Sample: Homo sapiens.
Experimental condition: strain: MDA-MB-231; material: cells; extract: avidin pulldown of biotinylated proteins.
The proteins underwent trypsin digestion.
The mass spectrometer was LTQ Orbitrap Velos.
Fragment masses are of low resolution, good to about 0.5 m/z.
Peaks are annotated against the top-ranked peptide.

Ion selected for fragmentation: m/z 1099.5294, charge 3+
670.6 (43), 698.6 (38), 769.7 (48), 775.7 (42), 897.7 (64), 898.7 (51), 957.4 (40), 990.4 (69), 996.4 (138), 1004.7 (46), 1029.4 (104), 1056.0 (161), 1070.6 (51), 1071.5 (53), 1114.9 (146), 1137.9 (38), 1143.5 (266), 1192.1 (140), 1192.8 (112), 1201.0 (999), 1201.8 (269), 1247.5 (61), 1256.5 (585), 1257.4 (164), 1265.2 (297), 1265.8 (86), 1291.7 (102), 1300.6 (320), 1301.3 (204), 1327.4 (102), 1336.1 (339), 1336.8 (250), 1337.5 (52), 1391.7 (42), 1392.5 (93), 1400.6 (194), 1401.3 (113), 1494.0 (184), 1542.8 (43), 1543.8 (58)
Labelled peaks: {"698.6": "b6", "769.7": "b7", "897.7": "b8", "957.4": "y18++", "1029.4": "b20++", "1114.9": "y21++", "1143.5": "y22++", "1201.0": "y23++", "1300.6": "y25++", "1336.1": "y26++", "1337.5": "y12-H2O", "1400.6": "y27++", "1542.8": "y29++"}
Best candidate: LVVWEAAQNGADEGTELASN[+0.9840]THNIAQDLSNK, 25%; alternatively LVVWEAAQNGADEGTELASNTHN[+0.9840]IAQDLSNK, 25%; alternatively LVVWEAAQNGADEGTELASNTHNIAQ[+0.9840]DLSNK, 15%; alternatively LVVWEAAQNGADEGTELASNTHNIAQDLSN[+0.9840]K, 10%
Neutral mass: 3295.566 Da